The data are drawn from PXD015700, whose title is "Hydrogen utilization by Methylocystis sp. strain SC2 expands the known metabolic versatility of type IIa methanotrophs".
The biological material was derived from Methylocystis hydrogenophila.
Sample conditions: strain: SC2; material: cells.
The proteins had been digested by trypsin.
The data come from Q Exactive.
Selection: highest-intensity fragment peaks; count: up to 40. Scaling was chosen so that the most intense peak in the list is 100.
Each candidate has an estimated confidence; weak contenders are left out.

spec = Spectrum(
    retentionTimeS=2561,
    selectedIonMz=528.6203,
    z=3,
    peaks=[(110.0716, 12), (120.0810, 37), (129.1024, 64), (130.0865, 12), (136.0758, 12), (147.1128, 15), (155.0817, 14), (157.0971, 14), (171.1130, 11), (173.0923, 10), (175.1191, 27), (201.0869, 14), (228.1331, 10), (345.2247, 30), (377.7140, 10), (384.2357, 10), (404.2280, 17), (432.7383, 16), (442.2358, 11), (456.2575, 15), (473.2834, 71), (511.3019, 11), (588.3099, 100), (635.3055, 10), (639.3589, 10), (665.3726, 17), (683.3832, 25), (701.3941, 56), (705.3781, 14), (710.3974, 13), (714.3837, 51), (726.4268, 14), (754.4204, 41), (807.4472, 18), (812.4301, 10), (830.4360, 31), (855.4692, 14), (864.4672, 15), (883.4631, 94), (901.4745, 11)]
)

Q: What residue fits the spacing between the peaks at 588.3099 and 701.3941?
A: The gap equals 113.0842 and corresponds to leucine or isoleucine (L/I), which has a residue mass of 113.0841.

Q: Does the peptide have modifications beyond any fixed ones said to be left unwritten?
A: Negative.

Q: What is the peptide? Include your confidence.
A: GVARPTTAEIDQGLR
Conf.: 0.99

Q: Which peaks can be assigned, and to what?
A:
129.1024 → a2
155.0817 → internal-TA-H2O
157.0971 → b2
171.1130 → internal-VA
173.0923 → internal-TA
175.1191 → y1
201.0869 → internal-AE
228.1331 → b3
345.2247 → y3
377.7140 → b8++
384.2357 → b4
442.2358 → b9++
456.2575 → y4-NH3
473.2834 → y4
588.3099 → y5
665.3726 → b7-H2O
683.3832 → b7
701.3941 → y6
705.3781 → b14++
714.3837 → y13++
726.4268 → a8
754.4204 → b8
812.4301 → y7-H2O
830.4360 → y7
855.4692 → a9
883.4631 → b9
901.4745 → y8
Probably mixed in: QAVQM(+15.99)FGPAQHGVAK/3 at m/z 528.94, with y1 147.1128, y5 511.3019, y6 639.3589, y7 710.3974, y8 807.4472, y9 864.4672